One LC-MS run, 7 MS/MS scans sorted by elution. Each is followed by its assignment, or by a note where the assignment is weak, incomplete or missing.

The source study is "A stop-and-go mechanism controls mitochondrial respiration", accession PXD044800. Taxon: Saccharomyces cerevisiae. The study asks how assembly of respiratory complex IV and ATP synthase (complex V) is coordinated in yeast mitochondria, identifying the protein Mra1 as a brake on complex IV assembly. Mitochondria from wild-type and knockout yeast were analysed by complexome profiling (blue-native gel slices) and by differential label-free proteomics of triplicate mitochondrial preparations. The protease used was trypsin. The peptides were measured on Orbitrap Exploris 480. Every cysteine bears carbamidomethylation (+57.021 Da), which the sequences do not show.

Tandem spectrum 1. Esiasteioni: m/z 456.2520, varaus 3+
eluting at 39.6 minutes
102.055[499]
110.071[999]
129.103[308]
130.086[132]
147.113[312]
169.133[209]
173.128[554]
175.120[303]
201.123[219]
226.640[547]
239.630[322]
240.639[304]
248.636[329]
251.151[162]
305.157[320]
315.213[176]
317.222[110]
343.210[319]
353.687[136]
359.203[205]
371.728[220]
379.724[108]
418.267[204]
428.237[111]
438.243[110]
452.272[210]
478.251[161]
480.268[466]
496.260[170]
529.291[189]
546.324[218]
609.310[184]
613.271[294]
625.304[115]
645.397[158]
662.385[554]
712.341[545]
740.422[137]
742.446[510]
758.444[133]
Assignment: RSVHEP(+15.99)VQTGLK, probability 60% or RSVH(+15.99)EPVQTGLK, probability 10% or other, probability 30%
Too few site-determining ions to place the modification firmly.
Fragment matches, assuming the first: Imm-H 110.071; Imm-E 102.055; b4+ 480.268; b5++ 305.157; b3+ 343.210; y1+ 147.113; y1-H2O+ 129.103; b4++ 240.639; y4-NH3++ 201.123; y5+ 546.324; a4+ 452.272; y4+ 418.267; y5-NH3+ 529.291; b5+ 609.310; a3+ 315.213; y6+ 645.397; y7-H2O+ 740.422; y7+ 758.444; y1-NH3+ 130.086; y3+ 317.222; y7++ 379.724

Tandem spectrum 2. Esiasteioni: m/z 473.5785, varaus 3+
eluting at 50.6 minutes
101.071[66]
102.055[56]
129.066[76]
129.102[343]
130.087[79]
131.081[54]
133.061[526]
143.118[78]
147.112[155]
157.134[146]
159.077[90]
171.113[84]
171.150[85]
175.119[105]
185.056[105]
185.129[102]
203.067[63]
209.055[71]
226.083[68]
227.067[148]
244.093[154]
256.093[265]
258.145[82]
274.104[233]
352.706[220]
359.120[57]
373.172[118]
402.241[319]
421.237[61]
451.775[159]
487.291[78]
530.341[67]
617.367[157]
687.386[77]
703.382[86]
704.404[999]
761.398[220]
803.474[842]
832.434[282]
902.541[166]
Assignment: DQDSAVVSS(+27.99)NIKK, probability 65% or other, probability 35%
Fragment matches: y6+ 704.404; y7+ 803.474; y1-H2O+ 129.102; y7++ 402.241; internal DSA-H2O 256.093; internal DSA 274.104; y6++ 352.706; y8+ 902.541; y8++ 451.775; y5+ 617.367; y1+ 147.112; b2+ 244.093; b2-NH3+ 227.067; internal DS-H2O 185.056; internal SA 159.077; internal AV 171.113; y1-NH3+ 130.087; y9++ 487.291; internal AV-CO 143.118; y6-NH3+ 687.386; b2-H2O+ 226.083; Imm-Q 101.071; internal DS 203.067; b3+ 359.120

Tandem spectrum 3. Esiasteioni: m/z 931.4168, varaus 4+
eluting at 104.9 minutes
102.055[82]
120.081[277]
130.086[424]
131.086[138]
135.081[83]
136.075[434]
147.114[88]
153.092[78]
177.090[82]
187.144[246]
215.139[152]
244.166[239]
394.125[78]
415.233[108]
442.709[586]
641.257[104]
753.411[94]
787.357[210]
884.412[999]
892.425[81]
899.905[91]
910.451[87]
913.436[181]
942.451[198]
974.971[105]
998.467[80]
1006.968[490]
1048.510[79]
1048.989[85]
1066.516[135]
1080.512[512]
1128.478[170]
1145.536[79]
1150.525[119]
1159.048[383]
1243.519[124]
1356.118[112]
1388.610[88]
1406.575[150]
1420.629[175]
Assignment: not identified

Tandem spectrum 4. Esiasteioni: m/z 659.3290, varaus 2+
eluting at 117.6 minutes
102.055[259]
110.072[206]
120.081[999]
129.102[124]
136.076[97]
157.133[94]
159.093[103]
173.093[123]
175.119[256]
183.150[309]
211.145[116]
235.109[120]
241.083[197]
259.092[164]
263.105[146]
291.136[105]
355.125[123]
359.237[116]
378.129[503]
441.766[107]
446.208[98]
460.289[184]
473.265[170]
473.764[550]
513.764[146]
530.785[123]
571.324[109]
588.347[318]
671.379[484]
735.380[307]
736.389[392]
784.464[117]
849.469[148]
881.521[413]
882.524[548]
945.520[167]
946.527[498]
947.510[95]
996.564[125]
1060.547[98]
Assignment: EENPIM(+15.99)QTALR, probability 99%
Intensity explained: 31%
Cleavage: one end was not made by the enzyme
Fragment matches: y8-CH4SO+ 881.521; y5+ 588.347; y6+ 735.380; a1+ 102.055; y1+ 175.119; b2-H2O+ 241.083; y4+ 460.289; y8++ 473.265; y8+ 945.520; b2+ 259.092; b3-H2O+ 355.125; y7-CH4SO+ 784.464; y3+ 359.237; y5-NH3+ 571.324

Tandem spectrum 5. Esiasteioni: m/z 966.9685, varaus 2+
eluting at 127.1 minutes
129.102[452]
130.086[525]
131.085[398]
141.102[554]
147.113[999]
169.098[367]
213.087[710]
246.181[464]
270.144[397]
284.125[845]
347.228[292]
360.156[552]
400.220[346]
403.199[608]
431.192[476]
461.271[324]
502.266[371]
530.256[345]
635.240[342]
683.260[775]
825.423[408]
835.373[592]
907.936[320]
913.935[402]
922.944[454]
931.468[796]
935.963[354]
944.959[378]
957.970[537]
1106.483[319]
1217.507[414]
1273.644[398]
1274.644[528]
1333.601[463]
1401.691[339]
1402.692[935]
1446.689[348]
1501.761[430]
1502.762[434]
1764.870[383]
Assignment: APDFVESNTIFNLNTVK, carrying an aluminium ion in place of three protons (+23.958 Da) at an undetermined site, probability 90%
Fragment matches: y1+ 147.113; b3+ 284.125; y16++ 931.468; b6+ 683.260; internal PD 213.087; a4+ 403.199; a2+ 141.102; internal PDF 360.156; precursor-H2O++ 957.970; y1-NH3+ 130.086; b4+ 431.192; y2+ 246.181; y16-NH3++ 922.944; y1-H2O+ 129.102; y13+ 1502.762; y14++ 825.423; y15+ 1764.870; a5+ 502.266; b2+ 169.098; b5+ 530.256; y4+ 461.271; y3+ 347.228

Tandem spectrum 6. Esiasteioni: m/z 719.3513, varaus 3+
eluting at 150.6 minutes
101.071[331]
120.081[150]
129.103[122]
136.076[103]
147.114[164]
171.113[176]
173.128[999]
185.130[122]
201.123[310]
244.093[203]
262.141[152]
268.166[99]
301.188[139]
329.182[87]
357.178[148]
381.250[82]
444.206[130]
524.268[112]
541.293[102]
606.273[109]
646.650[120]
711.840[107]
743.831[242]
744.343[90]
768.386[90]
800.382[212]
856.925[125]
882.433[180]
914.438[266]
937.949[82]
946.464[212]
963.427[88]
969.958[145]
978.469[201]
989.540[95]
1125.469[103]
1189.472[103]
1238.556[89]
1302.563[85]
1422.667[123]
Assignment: SLQDIIAILGM(+15.99)DELSEQDK and a sodium ion in place of a proton (+21.982 Da), position not fixed by the fragments, probability 90%
Fragment matches: a2+ 173.128; Imm-Q 101.071; b2+ 201.123; y16++ 914.438; y13++ 743.831; y17-CH4SO++ 946.464; y14++ 800.382; internal QD 244.093; y17++ 978.469; y16-CH4SO++ 882.433; internal LG 171.113; y1+ 147.114; y2+ 262.141; internal LQD 357.178; y17-NH3++ 969.958; a3+ 301.188; b4+ 444.206; y15++ 856.925; y13-CH4SO+ 1422.667; internal IA 185.130; y1-H2O+ 129.103; y5+ 606.273; y13-CH4SO++ 711.840; y10+ 1189.472; y10-CH4SO+ 1125.469; y14-CH4SO++ 768.386; y11-CH4SO+ 1238.556; b3+ 329.182; y11+ 1302.563

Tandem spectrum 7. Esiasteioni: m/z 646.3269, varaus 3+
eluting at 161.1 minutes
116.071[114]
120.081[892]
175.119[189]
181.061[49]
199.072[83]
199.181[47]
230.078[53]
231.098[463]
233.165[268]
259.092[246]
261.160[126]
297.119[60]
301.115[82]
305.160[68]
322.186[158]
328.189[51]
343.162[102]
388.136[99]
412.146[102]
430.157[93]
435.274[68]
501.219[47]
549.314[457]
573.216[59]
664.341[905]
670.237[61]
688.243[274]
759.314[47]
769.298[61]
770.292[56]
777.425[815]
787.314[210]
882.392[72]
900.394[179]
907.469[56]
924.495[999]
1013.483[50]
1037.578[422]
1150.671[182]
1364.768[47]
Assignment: unassigned